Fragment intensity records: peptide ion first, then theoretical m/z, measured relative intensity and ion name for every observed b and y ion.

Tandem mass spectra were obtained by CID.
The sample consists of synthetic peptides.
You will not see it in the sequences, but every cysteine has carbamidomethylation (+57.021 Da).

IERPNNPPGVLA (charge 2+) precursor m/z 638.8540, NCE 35
BEGIN PEAKS
[203.139,600] = y2
[243.134,200] = b2
[359.229,200] = y4
[399.235,1000] = b3
[411.217,100] = b7++
[456.282,500] = y5
[459.743,800] = b8++
[488.254,200] = b9++
[496.288,100] = b4
[517.791,200] = y10++
[537.788,6601] = b10++
[553.334,3200] = y6
[582.312,800] = y11++
[594.330,9999] = b11++
[610.331,700] = b5
[667.377,300] = y7
[724.374,2700] = b6
[781.420,100] = y8
[821.426,400] = b7
[878.473,1200] = y9
[918.479,500] = b8
[975.501,200] = b9
[1034.574,300] = y10
[1074.569,2500] = b10
[1163.617,200] = y11
END PEAKS

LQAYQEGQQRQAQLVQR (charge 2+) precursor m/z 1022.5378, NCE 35
BEGIN PEAKS
[303.178,300] = y2
[313.187,300] = b3
[402.246,600] = y3
[476.250,200] = b4
[499.796,200] = y8++
[515.330,800] = y4
[563.826,300] = y9++
[604.309,200] = b5
[627.855,400] = y10++
[643.389,900] = y5
[656.366,9999] = y11++
[701.347,400] = b12++
[714.426,1800] = y6
[720.887,500] = y12++
[733.352,300] = b6
[765.376,500] = b13++
[784.916,500] = y13++
[790.373,200] = b7
[821.918,200] = b14++
[842.484,2700] = y7
[866.448,1000] = y14++
[871.453,300] = b15++
[901.966,1200] = y15++
[918.432,300] = b8
[935.482,300] = b16++
[965.996,200] = y16++
[998.585,300] = y8
[1046.490,100] = b9
[1126.644,100] = y9
[1202.591,1600] = b10
[1254.703,200] = y10
[1311.724,600] = y11
[1330.650,800] = b11
[1401.687,1200] = b12
[1529.745,900] = b13
[1642.830,900] = b14
[1741.898,1000] = b15
[1869.957,1700] = b16
END PEAKS

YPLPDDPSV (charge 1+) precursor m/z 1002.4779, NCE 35
BEGIN PEAKS
[302.171,400] = y3
[374.207,1100] = b3
[417.198,400] = y4
[586.287,500] = b5
[629.278,5400] = y6
[701.314,9999] = b6
[742.362,1200] = y7
[839.415,400] = y8
[885.399,500] = b8
END PEAKS

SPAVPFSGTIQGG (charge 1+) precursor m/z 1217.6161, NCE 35
BEGIN PEAKS
[599.319,200] = b6
[619.305,300] = y7
[686.351,200] = b7
[844.420,200] = b9
[863.426,9999] = y9
[962.494,1200] = y10
[1033.531,300] = y11
END PEAKS

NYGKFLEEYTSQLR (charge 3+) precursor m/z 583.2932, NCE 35
BEGIN PEAKS
[175.119,400] = y1
[252.150,200] = y4++
[288.203,2600] = y2
[302.674,900] = y5++
[362.195,400] = b6++
[384.206,1500] = y6++
[416.262,2500] = y3
[426.716,1999] = b7++
[448.727,500] = y7++
[463.230,1500] = b4
[491.237,3000] = b8++
[503.294,9799] = y4
[513.249,900] = y8++
[569.791,600] = y9++
[572.769,4699] = b9++
[604.341,9999] = y5
[610.298,1100] = b5
[623.293,4099] = b10++
[643.325,600] = y10++
[666.809,1300] = b11++
[707.372,100] = y11++
[723.382,2800] = b6
[730.838,3200] = b12++
[735.883,200] = y12++
[767.405,4199] = y6
[787.380,1500] = b13++
[817.415,900] = y13++
[852.425,2600] = b7
[896.447,1400] = y7
[981.468,2300] = b8
[1025.490,200] = y8
[1144.531,500] = b9
END PEAKS

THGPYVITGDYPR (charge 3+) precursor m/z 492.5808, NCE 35
BEGIN PEAKS
[239.114,100] = b2
[272.172,300] = y2
[304.145,200] = y5++
[328.164,200] = b6++
[354.669,3899] = y6++
[384.706,2700] = b7++
[411.211,1500] = y7++
[435.235,9999] = y3
[460.745,200] = y8++
[463.740,1000] = b9++
[521.254,1100] = b10++
[550.262,1500] = y4
[556.251,200] = b5
[602.785,700] = b11++
[607.283,5698] = y5
[655.320,2700] = b6
[708.331,3798] = y6
[768.404,1999] = b7
[821.415,300] = y7
[869.452,100] = b8
END PEAKS

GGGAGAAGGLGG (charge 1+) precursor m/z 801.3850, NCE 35
BEGIN PEAKS
[360.188,100] = y5
[371.167,300] = b6
[431.225,1800] = y6
[442.204,1200] = b7
[499.226,700] = b8
[502.262,500] = y7
[556.247,900] = b9
[559.283,1600] = y8
[630.321,600] = y9
[669.331,9999] = b10
[687.342,1600] = y10
[726.353,3999] = b11
[744.363,100] = y11
END PEAKS

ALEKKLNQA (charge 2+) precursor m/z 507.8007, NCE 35
BEGIN PEAKS
[185.128,3208] = b2
[218.114,944] = y2
[314.171,755] = b3
[332.156,944] = y3
[342.226,377] = b6++
[351.219,566] = y6++
[399.248,1132] = b7++
[415.740,3584] = y7++
[442.266,1132] = b4
[463.277,2075] = b8++
[472.282,9999] = y8++
[570.361,1132] = b5
[573.336,2641] = y5
[683.445,2829] = b6
[701.430,5659] = y6
[797.488,1698] = b7
[830.473,6982] = y7
END PEAKS

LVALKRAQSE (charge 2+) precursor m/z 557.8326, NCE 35
BEGIN PEAKS
[213.160,1999] = b2
[235.092,400] = y2
[284.197,1800] = b3
[359.696,500] = y6++
[397.281,400] = b4
[416.238,1300] = y7++
[434.188,500] = y4
[440.790,500] = b8++
[451.756,9999] = y8++
[484.306,1899] = b9++
[501.291,1500] = y9++
[525.376,600] = b5
[590.289,1999] = y5
[681.477,600] = b6
[718.384,3200] = y6
[752.514,500] = b7
[831.468,1700] = y7
[880.573,400] = b8
[902.505,3401] = y8
[967.605,400] = b9
END PEAKS

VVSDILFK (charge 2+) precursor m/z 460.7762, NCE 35
BEGIN PEAKS
[199.144,2600] = b2
[294.181,200] = y2
[407.265,100] = y3
[520.349,100] = y4
[627.371,200] = b6
[635.376,200] = y5
[722.408,9999] = y6
[774.440,100] = b7
[821.477,400] = y7
END PEAKS